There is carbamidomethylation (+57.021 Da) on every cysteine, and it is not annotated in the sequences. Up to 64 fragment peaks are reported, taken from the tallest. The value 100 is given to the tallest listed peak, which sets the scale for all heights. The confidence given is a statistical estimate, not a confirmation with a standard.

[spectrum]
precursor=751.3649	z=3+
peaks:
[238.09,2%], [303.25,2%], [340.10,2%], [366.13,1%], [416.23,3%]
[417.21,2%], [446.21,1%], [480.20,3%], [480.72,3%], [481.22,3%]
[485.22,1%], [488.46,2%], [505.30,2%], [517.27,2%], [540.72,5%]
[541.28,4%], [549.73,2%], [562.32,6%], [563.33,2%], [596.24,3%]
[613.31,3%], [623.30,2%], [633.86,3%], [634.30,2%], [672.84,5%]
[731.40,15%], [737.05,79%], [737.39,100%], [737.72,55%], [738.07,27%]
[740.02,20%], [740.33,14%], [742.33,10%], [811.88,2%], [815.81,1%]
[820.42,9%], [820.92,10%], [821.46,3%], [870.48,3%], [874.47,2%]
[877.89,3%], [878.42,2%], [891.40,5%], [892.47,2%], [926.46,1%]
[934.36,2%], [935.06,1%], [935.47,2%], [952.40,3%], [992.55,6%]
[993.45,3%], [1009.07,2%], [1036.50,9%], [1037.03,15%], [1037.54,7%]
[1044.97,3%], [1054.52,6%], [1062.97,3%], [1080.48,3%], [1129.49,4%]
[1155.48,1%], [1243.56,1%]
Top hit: [+43.0058]-HGFIDRAEQYTNSQGTTRK
Match probability: 85%
Also possible: none found
Modifications: carbamylation on the N-terminus
Molecular formula: C94H146N32O33
Error: -0.1 ppm
Intensity explained: 14%
Bond coverage: 9 of 18
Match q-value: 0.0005
Residues whose order the peaks leave open: F3-I4, A7-Y10, N12-Q14, G15-T17, R18-K19
Annotated peaks: y13 2+ (742.33) | y14 2+ (820.42) | y18 2+ (1036.50) | y5 (562.32) | y9 (992.55) | y8 (891.40) | y9 13C (993.45) | y15 2+ (877.89) | b9-NH3 (1080.48) | b4-H2O (480.20) | b8-NH3 (952.40) | b5 (613.31) | y2 (303.25) | b2 (238.09) | y5 13C (563.33) | y8 13C (892.47)

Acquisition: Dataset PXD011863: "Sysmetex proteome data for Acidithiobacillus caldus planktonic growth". The sample material stems from Acidithiobacillus caldus. Part of a biomining project studying planktonic and mineral-attached (biofilm) cells of acidophilic bacteria during chalcopyrite bioleaching, alone or in combinations and inoculation orders. This dataset holds proteomes of planktonic Acidithiobacillus caldus cells. Recorded for this sample: material: planktonic cells. The proteins underwent trypsin digestion. MS used: LTQ Orbitrap Elite. Low-resolution MS/MS; allow 0.5 m/z on fragment masses.